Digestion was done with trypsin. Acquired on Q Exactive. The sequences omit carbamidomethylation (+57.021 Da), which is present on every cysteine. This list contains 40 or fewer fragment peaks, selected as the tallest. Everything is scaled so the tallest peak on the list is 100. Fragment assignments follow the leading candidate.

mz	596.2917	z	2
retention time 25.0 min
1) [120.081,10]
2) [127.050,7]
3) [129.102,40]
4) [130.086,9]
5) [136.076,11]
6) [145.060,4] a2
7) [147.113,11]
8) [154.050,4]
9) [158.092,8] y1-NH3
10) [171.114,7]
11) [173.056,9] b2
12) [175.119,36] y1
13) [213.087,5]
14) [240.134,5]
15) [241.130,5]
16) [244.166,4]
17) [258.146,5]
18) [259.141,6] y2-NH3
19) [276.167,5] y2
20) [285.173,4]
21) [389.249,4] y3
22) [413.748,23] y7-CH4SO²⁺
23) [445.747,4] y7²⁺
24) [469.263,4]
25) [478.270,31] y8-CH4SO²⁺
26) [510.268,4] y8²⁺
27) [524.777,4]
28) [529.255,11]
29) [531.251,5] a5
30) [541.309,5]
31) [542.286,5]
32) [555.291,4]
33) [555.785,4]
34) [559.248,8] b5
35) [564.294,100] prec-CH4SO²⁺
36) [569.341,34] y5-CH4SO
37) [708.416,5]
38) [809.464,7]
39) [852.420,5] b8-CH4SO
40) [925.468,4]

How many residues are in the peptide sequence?
A total of 10 residues.

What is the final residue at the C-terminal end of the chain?
R, that is, arginine.

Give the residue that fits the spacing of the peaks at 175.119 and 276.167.
Observed difference: 101.048. Matching residue: threonine (T). Residue mass: 101.048.

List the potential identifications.
#1 GDETRPM(ox)LTR (prob. 99%)